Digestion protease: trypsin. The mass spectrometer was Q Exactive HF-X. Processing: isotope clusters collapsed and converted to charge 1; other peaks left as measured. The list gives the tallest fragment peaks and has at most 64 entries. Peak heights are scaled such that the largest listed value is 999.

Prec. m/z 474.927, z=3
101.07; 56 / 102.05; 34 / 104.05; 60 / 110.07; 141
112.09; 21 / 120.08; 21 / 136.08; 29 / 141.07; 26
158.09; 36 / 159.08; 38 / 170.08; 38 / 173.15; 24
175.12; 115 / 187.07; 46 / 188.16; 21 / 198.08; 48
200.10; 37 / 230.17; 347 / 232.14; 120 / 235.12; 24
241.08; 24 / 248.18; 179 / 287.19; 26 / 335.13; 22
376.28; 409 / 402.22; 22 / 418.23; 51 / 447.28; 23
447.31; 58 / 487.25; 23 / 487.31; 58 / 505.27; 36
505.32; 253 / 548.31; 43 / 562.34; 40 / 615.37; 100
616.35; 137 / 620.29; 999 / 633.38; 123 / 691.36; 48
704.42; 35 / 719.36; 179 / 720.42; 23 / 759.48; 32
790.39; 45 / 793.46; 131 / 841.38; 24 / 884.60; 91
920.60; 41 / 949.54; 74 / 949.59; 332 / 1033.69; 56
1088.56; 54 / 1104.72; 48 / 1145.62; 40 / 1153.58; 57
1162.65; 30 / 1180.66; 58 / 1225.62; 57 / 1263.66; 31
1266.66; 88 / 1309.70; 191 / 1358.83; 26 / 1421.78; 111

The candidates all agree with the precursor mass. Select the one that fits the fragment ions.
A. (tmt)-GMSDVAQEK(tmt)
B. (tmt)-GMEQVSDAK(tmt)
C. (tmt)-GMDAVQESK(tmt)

The peptide is (tmt)-GMSDVAQEK(tmt) (A). Matching the b and y ions to the spectrum gives 10 for A, 5 for B and 4 for C.

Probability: 0.99
Peak assignments: 101.07: imm Q | 102.05: imm E | 104.05: imm M | 200.10: int(AQ) | 230.17: tag ion | 287.19: b1+ | 376.28: y1+ | 418.23: b2+ | 487.25: b3-H2O+ | 487.31: y2-H2O+ | 505.27: b3+ | 505.32: y2+ | 615.37: y3-H2O+ | 616.35: y3-NH3+ | 620.29: b4+ | 633.38: y3+ | 691.36: a5+ | 704.42: y4+ | 719.36: b5+ | 790.39: b6+